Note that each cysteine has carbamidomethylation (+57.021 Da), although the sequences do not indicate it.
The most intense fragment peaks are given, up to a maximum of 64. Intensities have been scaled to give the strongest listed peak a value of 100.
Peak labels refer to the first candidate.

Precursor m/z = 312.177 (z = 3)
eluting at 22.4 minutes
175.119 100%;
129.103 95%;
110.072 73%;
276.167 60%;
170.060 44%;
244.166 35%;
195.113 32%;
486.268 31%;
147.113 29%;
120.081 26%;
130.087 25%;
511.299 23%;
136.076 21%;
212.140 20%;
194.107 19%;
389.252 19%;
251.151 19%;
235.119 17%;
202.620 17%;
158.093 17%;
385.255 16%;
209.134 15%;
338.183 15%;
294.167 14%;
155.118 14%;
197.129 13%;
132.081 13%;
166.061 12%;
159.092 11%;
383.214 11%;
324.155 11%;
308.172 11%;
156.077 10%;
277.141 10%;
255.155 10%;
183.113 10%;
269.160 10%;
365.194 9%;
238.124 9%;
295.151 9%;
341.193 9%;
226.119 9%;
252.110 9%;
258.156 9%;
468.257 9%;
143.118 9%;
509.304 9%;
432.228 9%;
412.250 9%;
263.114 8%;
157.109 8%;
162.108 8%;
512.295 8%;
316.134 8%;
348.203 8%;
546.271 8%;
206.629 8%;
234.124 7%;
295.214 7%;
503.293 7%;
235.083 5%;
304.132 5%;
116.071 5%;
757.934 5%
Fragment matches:
ion	m/z
y1-H2O	157.109
y1-NH3	158.093
y1	175.119
b2-CH4SO	212.140
y2-H2O	258.156
b3-CH4SO	269.160
y2	276.167
int M(ox)GV	304.132
b3-NH3	316.134
y3	389.252
b4	432.228
y4-NH3	486.268
y4	503.293
b5	546.271
Interpretation: KM(ox)GVNLTR
Posterior probability: 0.99
Alternatives: none
Modifications: oxidation on M2; Calculated mass: 933.5066 Da; Source protein: Pyrroline-5-carboxylate reductase 2 (PYCR2, Q96C36); Location: 47-54; Precursor neutral mass: 933.509 Da; Residues the ladder does not order: K1-V4

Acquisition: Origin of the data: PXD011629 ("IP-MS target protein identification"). The sample: material: SDS-PAGE gel band of immunoprecipitate; treatment: immunoprecipitation with monoclonal antibody; extract: antibody pull-down, in-gel digest. Proteolysis: trypsin. Fragment ions were generated by HCD.